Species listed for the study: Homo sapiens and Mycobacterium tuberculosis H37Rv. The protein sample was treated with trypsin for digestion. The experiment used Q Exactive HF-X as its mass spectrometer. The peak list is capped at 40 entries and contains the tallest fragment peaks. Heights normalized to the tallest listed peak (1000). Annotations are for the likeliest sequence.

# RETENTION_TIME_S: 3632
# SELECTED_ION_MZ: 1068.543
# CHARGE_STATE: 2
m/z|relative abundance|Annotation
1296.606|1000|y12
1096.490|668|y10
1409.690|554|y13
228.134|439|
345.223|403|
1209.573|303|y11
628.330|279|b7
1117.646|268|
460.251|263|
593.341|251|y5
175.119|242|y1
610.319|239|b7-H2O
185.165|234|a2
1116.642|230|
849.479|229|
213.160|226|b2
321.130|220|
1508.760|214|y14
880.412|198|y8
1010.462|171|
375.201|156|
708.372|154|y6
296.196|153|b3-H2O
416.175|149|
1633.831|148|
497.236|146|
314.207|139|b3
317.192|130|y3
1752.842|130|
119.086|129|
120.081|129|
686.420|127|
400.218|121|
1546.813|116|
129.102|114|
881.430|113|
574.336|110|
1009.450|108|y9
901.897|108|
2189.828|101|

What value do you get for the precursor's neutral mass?
Applying (m/z − 1.00728) × 2 yields 2135.071 Da.

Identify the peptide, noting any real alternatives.
LVTAGGEVLSLSEGDDYLAAR
Conf.: 99%

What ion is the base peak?
At m/z 1296.606 the ion is y12, which denotes the last 12 residues (SLSEGDDYLAAR), charge 1+.

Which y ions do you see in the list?
y1, y3, y5, y6, y8, y9, y10, y11, y12, y13 and y14.

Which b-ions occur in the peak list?
b2, b3 and b7.